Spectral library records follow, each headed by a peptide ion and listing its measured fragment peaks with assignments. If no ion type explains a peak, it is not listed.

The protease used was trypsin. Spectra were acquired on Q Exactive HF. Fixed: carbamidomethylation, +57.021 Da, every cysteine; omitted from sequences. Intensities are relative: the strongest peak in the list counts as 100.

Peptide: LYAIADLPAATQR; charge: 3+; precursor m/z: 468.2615
```text
643.352[100] y6
546.300[63] y5
322.179[56] y6(2+)
475.262[48] y4
249.160[38] a2
136.076[31] Imm-Y
175.119[30] y1
277.154[26] b2
348.191[26] b3
185.128[18] int(AI)
371.192[17] int(AIAD)
157.133[17] int(AI-28)
404.226[15] y3
300.156[13] int(IAD)
942.498[13] y9
141.102[13] int(PA-28)
647.340[11] b6
169.097[11] int(PA)
235.108[10] int(YA)
201.123[7] int(DL-28)
229.119[6] int(DL)
756.436[6] y7
419.227[5] int(YAIA)
871.458[5] y8
387.200[5] y3-17
619.347[5] a6
625.344[5] y6-18
626.326[5] y6-17
413.239[5] int(IADL)
528.293[4] y10(2+)
```
ID confidence: 0.99

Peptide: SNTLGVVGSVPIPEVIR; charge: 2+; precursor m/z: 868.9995
```text
823.501[100] y7
1066.622[100] y10
1165.691[80] y11
1321.779[32] y13
1009.601[27] y9
613.366[22] y5
303.129[22] b3
554.292[18] b6-18
922.570[18] y8
555.273[16] b6-17
175.119[13] y1
285.118[13] b3-18
572.301[11] b6
202.082[11] b2
1264.758[10] y12
398.202[10] b4-18
654.342[9] b7-17
455.223[8] b5-18
544.307[4] a6
473.235[4] b5
371.229[4] int(TLGV)
456.207[4] b5-17
596.341[4] y5-17
1434.866[3] y14
270.181[3] int(LGV)
216.098[3] int(NT)
671.372[3] b7
272.159[3] int(TLG)
387.269[3] y3
229.118[3] int(EV)
201.123[3] int(EV-28)
288.202[2] y2
215.139[2] int(TL)
187.107[2] int(SV)
```
ID confidence: 0.99